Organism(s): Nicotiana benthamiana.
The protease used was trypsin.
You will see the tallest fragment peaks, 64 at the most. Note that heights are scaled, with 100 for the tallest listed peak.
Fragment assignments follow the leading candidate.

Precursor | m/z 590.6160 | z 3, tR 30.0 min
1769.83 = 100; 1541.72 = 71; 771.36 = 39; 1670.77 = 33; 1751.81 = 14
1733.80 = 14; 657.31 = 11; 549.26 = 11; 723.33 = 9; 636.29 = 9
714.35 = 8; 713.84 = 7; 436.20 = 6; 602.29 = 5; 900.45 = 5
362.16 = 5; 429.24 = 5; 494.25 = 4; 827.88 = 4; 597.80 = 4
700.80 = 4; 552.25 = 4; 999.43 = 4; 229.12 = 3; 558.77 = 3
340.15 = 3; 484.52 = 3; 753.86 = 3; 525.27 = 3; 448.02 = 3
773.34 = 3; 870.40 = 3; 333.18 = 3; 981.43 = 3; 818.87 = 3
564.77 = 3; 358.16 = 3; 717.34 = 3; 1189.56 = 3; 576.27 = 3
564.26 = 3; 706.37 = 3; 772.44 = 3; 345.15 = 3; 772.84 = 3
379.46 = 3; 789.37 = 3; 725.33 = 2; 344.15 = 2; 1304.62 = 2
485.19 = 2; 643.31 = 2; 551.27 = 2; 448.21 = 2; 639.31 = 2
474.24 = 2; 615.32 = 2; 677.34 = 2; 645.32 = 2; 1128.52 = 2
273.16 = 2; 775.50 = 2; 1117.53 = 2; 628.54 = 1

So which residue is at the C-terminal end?
Residue: arginine (R).

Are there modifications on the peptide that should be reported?
Negative.

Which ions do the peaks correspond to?
| m/z | ion |
|---|---|
| 448.21 | y4 |
| 549.26 | y5 |
| 636.29 | y6 |
| 723.33 | y7 |
| 870.40 | y8 |
| 999.43 | y9 |
| 564.26 | y10++ |
| 657.31 | y11++ |
| 713.84 | y12++ |
| 1541.72 | y13 |
| 771.36 | y13++ |
| 1670.77 | y14 |
| 229.12 | b2 |
| 643.31 | b5 |
| 900.45 | b7 |
| 981.43 | y9-H2O |
| 1117.53 | b9-NH3 |
| 558.77 | b9-H2O++ |
| 602.29 | b10-H2O++ |
| 1304.62 | b11-H2O |
| 1769.83 | prec |
| 358.16 | EDL internal |
| 564.77 | y10++ isotope |
| 714.35 | y12++ isotope |

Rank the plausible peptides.
VEDLWKEFSSTDSAR, secure, 99%

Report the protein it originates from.
Probable nucleolar protein 5-2 (LOC104220418, A0A1U7VTB3, Nicotiana sylvestris), residues 25 to 39 (not unique: other genes encoding it, 1).

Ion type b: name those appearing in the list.
b2, b5 and b7.

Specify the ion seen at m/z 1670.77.
The ion y14 gives the peak at m/z 1670.77; it corresponds to the last 14 residues (EDLWKEFSSTDSAR), charge 1+.